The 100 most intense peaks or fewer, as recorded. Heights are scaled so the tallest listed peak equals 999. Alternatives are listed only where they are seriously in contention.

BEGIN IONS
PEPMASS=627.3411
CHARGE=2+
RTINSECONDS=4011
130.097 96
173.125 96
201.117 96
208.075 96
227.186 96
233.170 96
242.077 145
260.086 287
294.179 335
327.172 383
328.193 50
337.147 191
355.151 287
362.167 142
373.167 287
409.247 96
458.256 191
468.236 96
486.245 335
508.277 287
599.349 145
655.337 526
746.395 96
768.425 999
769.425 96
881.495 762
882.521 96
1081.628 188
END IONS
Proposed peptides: {"GDSLIIFVDFK": "99%"}
Calculated monoisotopic mass: 1252.6703 Da; Error: -2.1 ppm; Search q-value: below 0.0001; Neutral mass: 1252.668 Da; Order not shown by the fragments: G1-D2, V8-D9, F10-K11
Ions assigned: y6 (768.425), y7 (881.495), y5 (655.337), y2 (294.179), b5 (486.245), b3 (260.086), b4 (373.167), y4 (508.277), a5 (458.256), y9 (1081.628), b3-H2O (242.077), b6 (599.349), internal FVD (362.167), b5-H2O (468.236), b7 (746.395), y6 13C (769.425)

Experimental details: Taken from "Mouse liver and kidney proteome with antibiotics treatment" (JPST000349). The material is from Mus musculus. The sample: material: kidney. The digestion used trypsin. Instrument of acquisition: TripleTOF 5600.